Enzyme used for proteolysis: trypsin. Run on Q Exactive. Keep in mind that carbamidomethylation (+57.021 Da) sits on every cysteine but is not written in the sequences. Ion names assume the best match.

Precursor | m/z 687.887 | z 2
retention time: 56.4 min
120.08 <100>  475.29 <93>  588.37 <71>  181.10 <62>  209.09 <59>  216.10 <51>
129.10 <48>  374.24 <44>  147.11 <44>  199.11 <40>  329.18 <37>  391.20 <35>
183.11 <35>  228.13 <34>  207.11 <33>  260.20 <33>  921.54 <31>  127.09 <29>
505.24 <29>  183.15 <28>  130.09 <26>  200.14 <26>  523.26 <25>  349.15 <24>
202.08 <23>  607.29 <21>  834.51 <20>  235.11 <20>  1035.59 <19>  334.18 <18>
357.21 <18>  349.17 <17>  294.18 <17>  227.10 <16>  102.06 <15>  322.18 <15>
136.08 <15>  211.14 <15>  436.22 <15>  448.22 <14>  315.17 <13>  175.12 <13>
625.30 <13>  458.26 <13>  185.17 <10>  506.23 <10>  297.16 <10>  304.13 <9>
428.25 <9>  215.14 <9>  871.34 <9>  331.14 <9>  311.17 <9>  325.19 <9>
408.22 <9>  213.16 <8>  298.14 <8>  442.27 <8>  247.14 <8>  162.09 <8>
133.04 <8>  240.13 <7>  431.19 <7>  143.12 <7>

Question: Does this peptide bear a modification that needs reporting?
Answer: No modification to report.

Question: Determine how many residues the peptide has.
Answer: The peptide is 12 residues long.

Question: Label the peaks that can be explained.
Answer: 120.08 immonium F; 475.29 y4; 588.37 y5; 209.09 b2-H2O; 216.10 internal TN; 129.10 y1-H2O; 374.24 y3; 147.11 y1; 199.11 a2; 329.18 internal ITN; 228.13 internal LN; 207.11 internal SF-CO; 260.20 y2; 921.54 y8; 183.15 internal PL-CO; 130.09 y1-NH3; 200.14 internal LN-CO; 523.26 b5-H2O; 349.15 internal NSF; 202.08 internal NS; 834.51 y7; 235.11 internal SF; 1035.59 y9; 334.18 internal SFV; 357.21 y3-NH3; 227.10 b2; 102.06 a1; 322.18 b3-H2O; 211.14 internal PL; 436.22 b4-H2O; 448.22 internal NSFV; 315.17 internal LNS; 458.26 y4-NH3; 185.17 internal VI-CO; 297.16 internal LNS-H2O; 428.25 internal VITN; 215.14 internal IT; 331.14 internal NSF-H2O; 311.17 internal ITN-H2O; 325.19 internal PLN; 213.16 internal VI; 442.27 internal ITNI; 247.14 internal FV

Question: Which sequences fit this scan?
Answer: EPLNSFVITNIK, secure, 99%

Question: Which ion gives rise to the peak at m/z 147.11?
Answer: It is y1 at m/z 147.11: the last residue (K), charge 1+.

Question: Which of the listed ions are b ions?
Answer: b2.

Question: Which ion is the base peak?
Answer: The peak at m/z 120.08 is immonium F: the immonium ion of phenylalanine.